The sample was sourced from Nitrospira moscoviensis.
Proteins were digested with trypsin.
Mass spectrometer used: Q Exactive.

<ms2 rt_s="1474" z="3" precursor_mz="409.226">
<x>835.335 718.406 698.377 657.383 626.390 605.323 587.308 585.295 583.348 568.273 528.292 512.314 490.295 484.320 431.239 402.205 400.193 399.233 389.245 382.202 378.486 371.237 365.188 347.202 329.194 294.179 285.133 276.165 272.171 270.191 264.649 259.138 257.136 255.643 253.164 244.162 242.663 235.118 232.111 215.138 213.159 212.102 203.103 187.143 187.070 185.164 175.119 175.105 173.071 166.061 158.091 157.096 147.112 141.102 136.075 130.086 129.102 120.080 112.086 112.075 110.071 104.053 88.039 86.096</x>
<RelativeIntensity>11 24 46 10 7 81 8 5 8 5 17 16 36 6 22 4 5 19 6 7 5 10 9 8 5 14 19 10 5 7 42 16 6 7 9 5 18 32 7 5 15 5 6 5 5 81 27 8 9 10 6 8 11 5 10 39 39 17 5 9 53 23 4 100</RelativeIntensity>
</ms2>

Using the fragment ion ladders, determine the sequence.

The precursor m/z of 409.226 at charge 3+ translates to a neutral mass of 1224.656 Da.

y series, C-terminal end first, starting from the mass of water plus a proton (19.018):
y1 147.112: +128.094 = K
y2 294.179: +147.067 = F
y3 431.239: +137.060 = H
y4 528.292: +97.053 = P
The last y ion falls 697.37 short of MH+, which corresponds to unidentified residues

Beginning at a proton (1.007), read the b ions from the N-terminus:
b2 270.191: +269.184 = a gap that fits L/I + R (order open)
b3 399.233: +129.042 = E
b4 512.314: +113.081 = L/I
b5 583.348: +71.034 = A
b6 698.377: +115.029 = D

From these steps alone: {269.184}ELADPHFK. L stands for leucine or isoleucine, which have the same mass.

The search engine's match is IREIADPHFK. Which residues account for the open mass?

IR weighs 269.185, for the gap of 269.184.
Its calculated mass is 1224.662 Da, and the precursor gives 1224.656.

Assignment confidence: 99%
Identified fragments: 147.112 [y1] | 294.179 [y2] | 431.239 [y3] | 528.292 [y4] | 264.649 [y4(2+)] | 270.191 [b2] | 399.233 [b3] | 512.314 [b4] | 583.348 [b5] | 698.377 [b6] | 129.102 [y1-H2O] | 130.086 [y1-NH3] | 253.164 [b2-NH3] | 382.202 [b3-NH3] | 371.237 [a3] | 484.320 [a4] | 187.070 [internal AD] | 235.118 [internal PH] | 257.136 [internal HF-CO] | 285.133 [internal HF] | 86.096 [imm. L/I] | 88.039 [imm. D] | 110.071 [imm. H] | 112.086 [imm. R-NH3] | 120.080 [imm. F]